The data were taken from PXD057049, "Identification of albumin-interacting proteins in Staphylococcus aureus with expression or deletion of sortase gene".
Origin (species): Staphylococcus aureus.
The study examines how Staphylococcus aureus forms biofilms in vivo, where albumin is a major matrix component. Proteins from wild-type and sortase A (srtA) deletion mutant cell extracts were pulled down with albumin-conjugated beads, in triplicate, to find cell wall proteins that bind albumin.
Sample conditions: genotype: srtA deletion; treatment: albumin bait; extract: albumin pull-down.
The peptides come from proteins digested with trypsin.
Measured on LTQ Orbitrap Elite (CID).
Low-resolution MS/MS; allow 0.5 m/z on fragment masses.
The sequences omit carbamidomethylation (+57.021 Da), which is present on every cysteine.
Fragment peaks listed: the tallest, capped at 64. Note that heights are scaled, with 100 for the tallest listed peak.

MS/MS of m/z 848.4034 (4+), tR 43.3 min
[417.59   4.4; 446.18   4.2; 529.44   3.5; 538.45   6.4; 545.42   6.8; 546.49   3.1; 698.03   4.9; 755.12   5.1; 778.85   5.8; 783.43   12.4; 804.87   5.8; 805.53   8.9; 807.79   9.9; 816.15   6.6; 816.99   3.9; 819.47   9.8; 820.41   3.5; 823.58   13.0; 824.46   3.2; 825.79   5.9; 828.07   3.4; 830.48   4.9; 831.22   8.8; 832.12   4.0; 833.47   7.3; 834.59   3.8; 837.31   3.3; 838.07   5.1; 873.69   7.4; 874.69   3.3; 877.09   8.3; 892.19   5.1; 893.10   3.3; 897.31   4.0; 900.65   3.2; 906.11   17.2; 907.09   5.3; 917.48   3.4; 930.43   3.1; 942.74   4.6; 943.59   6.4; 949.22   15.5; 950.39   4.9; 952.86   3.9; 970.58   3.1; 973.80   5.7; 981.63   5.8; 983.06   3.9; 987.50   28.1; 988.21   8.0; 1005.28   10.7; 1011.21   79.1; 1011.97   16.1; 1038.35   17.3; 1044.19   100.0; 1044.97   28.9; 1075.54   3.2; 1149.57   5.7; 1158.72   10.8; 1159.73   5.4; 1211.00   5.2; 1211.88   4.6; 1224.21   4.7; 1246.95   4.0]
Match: TCVADESHAGCEKSLHTLFGDELCKVASLR
Assignment confidence: secure, 99%
Lower-ranked matches: none
Mods: only the fixed ones
Chemical formula: C141H228N42O49S3
Theoretical neutral mass: 3389.5802 Da
Precursor error: +1.3 ppm
Intensity explained: 53%
Backbone bonds with an ion: 13 of 29
Source protein: Albumin (ALB, P02769)
Position in protein: 76-105
Measured neutral mass: 3389.584 Da
Residues whose order the peaks leave open: T1-C2, G10-L15, H16-D21, E22-L23, C24-K25, A27-R30
Annotation:
[417.59   4.4 none; 446.18   4.2 y4; 529.44   3.5 none; 538.45   6.4 none; 545.42   6.8 y5; 546.49   3.1 y5 M+1; 698.03   4.9 none; 755.12   5.1 none; 778.85   5.8 none; 783.43   12.4 none; 804.87   5.8 none; 805.53   8.9 none; 807.79   9.9 y21(3+); 816.15   6.6 none; 816.99   3.9 none; 819.47   9.8 none; 820.41   3.5 none; 823.58   13.0 b15(2+); 824.46   3.2 none; 825.79   5.9 none; 828.07   3.4 none; 830.48   4.9 none; 831.22   8.8 y22(3+); 832.12   4.0 none; 833.47   7.3 y7; 834.59   3.8 y7 M+1; 837.31   3.3 none; 838.07   5.1 none; 873.69   7.4 y15(2+); 874.69   3.3 none; 877.09   8.3 y23(3+); 892.19   5.1 none; 893.10   3.3 none; 897.31   4.0 none; 900.65   3.2 none; 906.11   17.2 y24(3+); 907.09   5.3 none; 917.48   3.4 none; 930.43   3.1 none; 942.74   4.6 none; 943.59   6.4 none; 949.22   15.5 y25(3+); 950.39   4.9 none; 952.86   3.9 none; 970.58   3.1 none; 973.80   5.7 none; 981.63   5.8 none; 983.06   3.9 none; 987.50   28.1 y26(3+); 988.21   8.0 none; 1005.28   10.7 none; 1011.21   79.1 y27(3+); 1011.97   16.1 none; 1038.35   17.3 none; 1044.19   100.0 y28(3+); 1044.97   28.9 none; 1075.54   3.2 y9; 1149.57   5.7 none; 1158.72   10.8 b21(2+); 1159.73   5.4 none; 1211.00   5.2 none; 1211.88   4.6 none; 1224.21   4.7 none; 1246.95   4.0 none]